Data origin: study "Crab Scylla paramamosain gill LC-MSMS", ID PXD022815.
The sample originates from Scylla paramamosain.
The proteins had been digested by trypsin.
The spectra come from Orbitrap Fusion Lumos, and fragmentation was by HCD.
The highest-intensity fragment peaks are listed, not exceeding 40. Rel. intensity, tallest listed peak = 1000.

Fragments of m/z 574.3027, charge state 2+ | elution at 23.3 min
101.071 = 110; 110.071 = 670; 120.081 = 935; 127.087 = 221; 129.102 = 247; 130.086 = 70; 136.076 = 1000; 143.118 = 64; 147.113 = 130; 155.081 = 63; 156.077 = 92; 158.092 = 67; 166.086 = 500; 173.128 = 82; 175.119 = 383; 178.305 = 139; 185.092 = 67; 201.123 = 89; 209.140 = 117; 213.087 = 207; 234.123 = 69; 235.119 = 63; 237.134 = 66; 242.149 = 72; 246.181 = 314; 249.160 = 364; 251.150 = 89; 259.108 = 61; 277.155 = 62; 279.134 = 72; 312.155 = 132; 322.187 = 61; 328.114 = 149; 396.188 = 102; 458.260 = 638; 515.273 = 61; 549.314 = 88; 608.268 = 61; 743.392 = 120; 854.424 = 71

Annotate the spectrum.
147.113 y1+ | 246.181 y2+ | 458.260 y4+ | 743.392 y7+ | 277.155 b2+ | 129.102 y1-H2O+ | 130.086 y1-NH3+ | 854.424 y8-NH3+ | 249.160 a2+ | 312.155 VDP internal | 328.114 DPD internal | 101.071 Imm-Q | 136.076 Imm-Y

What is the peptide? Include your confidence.
YLQAVDPDVK
How sure: 0.99
Competing matches: none found

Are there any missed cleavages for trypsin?
No missed sites.

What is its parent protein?
Uncharacterized protein (O3P69_014359, A0AAW0TDI3), residues 643 to 652.